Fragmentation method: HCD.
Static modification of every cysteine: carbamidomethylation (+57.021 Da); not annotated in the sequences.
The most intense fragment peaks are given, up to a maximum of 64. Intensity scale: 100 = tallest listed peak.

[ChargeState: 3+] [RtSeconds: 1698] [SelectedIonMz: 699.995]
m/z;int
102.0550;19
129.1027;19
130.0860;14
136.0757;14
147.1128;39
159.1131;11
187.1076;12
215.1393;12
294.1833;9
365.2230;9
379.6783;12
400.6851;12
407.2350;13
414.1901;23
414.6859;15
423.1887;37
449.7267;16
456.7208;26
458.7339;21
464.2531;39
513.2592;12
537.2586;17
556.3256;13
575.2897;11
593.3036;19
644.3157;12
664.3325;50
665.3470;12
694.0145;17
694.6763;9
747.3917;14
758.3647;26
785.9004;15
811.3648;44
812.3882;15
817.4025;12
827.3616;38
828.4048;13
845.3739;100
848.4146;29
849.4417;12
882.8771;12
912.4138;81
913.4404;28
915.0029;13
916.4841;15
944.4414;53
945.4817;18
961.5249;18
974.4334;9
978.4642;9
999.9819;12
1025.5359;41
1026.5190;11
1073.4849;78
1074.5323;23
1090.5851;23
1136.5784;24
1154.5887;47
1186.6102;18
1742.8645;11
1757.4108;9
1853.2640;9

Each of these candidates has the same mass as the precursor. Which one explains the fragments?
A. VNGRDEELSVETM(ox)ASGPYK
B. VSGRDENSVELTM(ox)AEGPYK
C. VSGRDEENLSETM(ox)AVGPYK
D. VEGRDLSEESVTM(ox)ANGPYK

B - VSGRDENSVELTM(ox)AEGPYK.

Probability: 99%
Identified fragments: 147.1128 = y1, 407.2350 = y3, 464.2531 = y4, 593.3036 = y5, 664.3325 = y6, 811.3648 = y7, 912.4138 = y8, 513.2592 = y9 2+, 187.1076 = b2, 379.6783 = b7 2+, 845.3739 = b8, 423.1887 = b8 2+, 944.4414 = b9, 1073.4849 = b10, 644.3157 = b12 2+, 129.1027 = y1-H2O, 130.0860 = y1-NH3, 575.2897 = y5-H2O, 848.4146 = y8-CH4SO, 827.3616 = b8-H2O, 414.1901 = b8-H2O 2+, 414.6859 = b8-NH3 2+, 159.1131 = a2, 215.1393 = internal-LT, 102.0550 = imm. E, 136.0757 = imm. Y